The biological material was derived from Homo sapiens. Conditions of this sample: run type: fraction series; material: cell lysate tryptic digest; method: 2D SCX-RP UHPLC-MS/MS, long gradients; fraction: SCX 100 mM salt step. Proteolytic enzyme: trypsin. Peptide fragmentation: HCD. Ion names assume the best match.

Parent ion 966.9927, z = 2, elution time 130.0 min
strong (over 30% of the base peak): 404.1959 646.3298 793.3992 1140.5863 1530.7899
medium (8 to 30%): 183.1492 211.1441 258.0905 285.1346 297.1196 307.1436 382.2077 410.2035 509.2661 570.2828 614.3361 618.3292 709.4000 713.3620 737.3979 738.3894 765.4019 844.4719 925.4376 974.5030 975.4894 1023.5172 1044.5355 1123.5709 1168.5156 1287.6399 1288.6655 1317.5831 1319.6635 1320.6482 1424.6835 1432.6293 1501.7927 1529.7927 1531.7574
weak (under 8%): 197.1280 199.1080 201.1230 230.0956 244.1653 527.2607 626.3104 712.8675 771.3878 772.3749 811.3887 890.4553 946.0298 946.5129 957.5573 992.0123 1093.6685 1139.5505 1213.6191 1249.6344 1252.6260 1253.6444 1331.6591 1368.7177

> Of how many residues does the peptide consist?
17 residues in total.

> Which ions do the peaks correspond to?
int. PI-CO at 183.1492, int. PI at 211.1441, int. PC(cam)-CO at 230.0956, int. PC(cam) at 258.0905, int. HF at 285.1346, b3 at 297.1196, y2 at 307.1436, a4 at 382.2077, y3 at 404.1959, b4 at 410.2035, b5 at 509.2661, int. PPGFQ at 527.2607, y5 at 614.3361, b6 at 646.3298, y12++ at 712.8675, b14++ at 765.4019, b7 at 793.3992, b8 at 890.4553, b10 at 1044.5355, y10-NH3 at 1123.5709, y10 at 1140.5863, y11 at 1287.6399, b12 at 1319.6635, a14 at 1501.7927, b14 at 1529.7927, b14 13C at 1530.7899

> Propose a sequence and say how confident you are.
- (pyro)-QANLVHFPPGFQPIPC(cam)K (prob. 99%)

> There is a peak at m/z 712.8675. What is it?
The peak at m/z 712.8675 is assigned to y12++, which represents the last 12 residues (HFPPGFQPIPCK), charge 2+.

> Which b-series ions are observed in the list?
b3, b4, b5, b6, b7, b8, b10, b12 and b14.